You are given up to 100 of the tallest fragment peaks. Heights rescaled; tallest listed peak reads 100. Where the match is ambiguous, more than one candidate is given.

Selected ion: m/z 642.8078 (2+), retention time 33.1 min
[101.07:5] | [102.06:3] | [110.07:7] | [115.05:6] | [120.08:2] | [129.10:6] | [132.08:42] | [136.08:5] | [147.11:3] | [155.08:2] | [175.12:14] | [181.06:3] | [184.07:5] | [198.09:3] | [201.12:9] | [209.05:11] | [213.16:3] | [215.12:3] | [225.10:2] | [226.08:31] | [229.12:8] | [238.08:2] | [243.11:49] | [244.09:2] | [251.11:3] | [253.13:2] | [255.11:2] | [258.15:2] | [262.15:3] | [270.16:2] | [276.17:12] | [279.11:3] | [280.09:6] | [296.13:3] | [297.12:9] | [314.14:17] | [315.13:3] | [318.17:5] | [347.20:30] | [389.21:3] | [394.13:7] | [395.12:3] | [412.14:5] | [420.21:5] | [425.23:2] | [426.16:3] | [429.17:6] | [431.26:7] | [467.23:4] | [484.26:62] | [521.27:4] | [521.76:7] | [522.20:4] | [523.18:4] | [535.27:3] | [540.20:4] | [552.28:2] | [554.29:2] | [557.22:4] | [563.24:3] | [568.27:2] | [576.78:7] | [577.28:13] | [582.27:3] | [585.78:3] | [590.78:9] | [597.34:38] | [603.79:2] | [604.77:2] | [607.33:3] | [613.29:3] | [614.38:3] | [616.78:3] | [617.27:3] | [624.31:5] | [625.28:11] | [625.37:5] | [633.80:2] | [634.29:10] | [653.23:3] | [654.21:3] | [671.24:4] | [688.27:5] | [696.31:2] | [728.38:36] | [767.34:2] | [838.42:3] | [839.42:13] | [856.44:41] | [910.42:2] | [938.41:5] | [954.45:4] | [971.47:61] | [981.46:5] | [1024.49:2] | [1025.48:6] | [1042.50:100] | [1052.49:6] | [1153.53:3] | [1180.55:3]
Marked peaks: 1042.50 = y9; 484.26 = y4; 971.47 = y8; 243.11 = b2; 856.44 = y7; 597.34 = y5; 728.38 = y6; 226.08 = b2-NH3; 347.20 = y3; 314.14 = b3; 175.12 = y1; 839.42 = y7-NH3; 577.28 = y10-NH3++; 276.17 = y2; 634.29 = p-NH3++; 297.12 = b3-NH3; 110.07 = imm(H); 521.76 = y9++; 576.78 = y10-H2O++; 1025.48 = y9-NH3; 429.17 = b4; 420.21 = y7-NH3++; 688.27 = b6; 938.41 = b8; 412.14 = b4-NH3; 954.45 = y8-NH3; 671.24 = b6-NH3; 540.20 = b5-NH3; 557.22 = b5; 467.23 = y4-NH3; 215.12 = a2; 296.13 = b3-H2O; 1153.53 = y10-NH3; 585.78 = y10++; 1024.49 = y9-H2O; 225.10 = b2-H2O; 910.42 = a8; 633.80 = p-H2O++; 244.09 = internal DQ
Putative peptide: NQADQMIHATR
How sure: very high
Modifications: none
Elemental formula: C51H85N19O18S
Mass error: -2.3 ppm
Protein match: Chaperone protein DnaK (dnaK, O34241)
Position in protein: 536-546

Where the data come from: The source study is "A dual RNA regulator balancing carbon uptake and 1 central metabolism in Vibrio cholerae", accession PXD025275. The sample material stems from Vibrio cholerae O1 biovar El Tor str. N16961. Enzymatic digestion was performed using trypsin. Instrument: Q Exactive Plus; fragmentation: HCD.